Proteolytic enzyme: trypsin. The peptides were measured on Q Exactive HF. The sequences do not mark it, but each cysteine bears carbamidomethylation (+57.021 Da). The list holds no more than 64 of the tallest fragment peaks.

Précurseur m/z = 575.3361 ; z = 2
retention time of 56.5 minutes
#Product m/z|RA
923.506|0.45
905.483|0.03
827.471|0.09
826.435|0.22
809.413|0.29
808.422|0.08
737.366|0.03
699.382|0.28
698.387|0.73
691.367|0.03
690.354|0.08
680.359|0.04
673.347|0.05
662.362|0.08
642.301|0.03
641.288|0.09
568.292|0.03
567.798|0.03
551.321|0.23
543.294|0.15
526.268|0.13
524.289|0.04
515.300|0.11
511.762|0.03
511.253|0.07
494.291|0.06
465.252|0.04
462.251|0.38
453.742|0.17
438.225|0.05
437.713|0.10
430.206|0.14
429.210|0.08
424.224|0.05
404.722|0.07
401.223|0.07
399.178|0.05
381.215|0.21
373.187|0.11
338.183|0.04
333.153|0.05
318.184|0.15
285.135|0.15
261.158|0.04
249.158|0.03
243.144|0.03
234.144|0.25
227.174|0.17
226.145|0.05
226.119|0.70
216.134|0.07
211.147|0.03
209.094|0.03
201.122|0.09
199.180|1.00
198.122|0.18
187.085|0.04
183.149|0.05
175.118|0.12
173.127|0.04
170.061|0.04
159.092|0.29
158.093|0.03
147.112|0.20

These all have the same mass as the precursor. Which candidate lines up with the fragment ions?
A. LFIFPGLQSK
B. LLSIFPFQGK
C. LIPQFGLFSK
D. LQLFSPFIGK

C = LIPQFGLFSK.

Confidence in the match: 99%
Explained peaks: 147.112 y1; 234.144 y2; 381.215 y3; 494.291 y4; 551.321 y5; 698.387 y6; 826.435 y7; 923.506 y8; 462.251 y8++; 227.174 b2; 216.134 y2-H2O; 808.422 y7-H2O; 809.413 y7-NH3; 404.722 y7-H2O++; 905.483 y8-H2O; 453.742 y8-NH3++; 199.180 a2; 198.122 internal PQ-CO; 226.119 internal PQ; 261.158 internal LF; 333.153 internal QFG; 373.187 internal PQF; 430.206 internal PQFG; 543.294 internal PQFGL; 690.354 internal PQFGLF